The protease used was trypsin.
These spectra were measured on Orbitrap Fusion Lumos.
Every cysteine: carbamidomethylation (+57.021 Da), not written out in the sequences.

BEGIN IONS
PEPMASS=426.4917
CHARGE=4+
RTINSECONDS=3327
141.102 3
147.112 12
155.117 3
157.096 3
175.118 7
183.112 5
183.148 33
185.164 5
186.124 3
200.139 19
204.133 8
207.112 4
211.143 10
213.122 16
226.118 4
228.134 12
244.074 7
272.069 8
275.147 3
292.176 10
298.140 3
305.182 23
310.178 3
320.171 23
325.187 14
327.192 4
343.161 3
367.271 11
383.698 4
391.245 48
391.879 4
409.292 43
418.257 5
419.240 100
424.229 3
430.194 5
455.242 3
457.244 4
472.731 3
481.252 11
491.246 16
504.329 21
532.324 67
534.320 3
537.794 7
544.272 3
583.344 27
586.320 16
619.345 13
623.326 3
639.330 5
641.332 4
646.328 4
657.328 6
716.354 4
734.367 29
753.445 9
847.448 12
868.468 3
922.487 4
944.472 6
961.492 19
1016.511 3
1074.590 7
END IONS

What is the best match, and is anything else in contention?
RYVLPLNIDKADTGK
Reliability: near certain, 99%
Runners-up: n/a

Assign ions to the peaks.
147.11 = y1, 183.15 = internal LP-CO, 186.12 = y2-H2O, 200.14 = internal KA, 204.13 = y2, 211.14 = internal LP, 228.13 = internal LN, 292.18 = a2, 305.18 = y3, 310.18 = y6 2+, 320.17 = b2, 325.19 = internal PLN, 343.16 = internal NID, 391.25 = a3, 419.24 = b3, 424.23 = y8 2+, 430.19 = internal DKAD, 472.73 = y9-NH3 2+, 481.25 = y9 2+, 491.25 = y5, 504.33 = a4, 532.32 = b4, 537.79 = y10 2+, 586.32 = y11 2+, 619.35 = y6, 716.35 = y7-H2O, 734.37 = y7, 847.45 = y8, 944.47 = y9-NH3, 961.49 = y9, 1074.59 = y10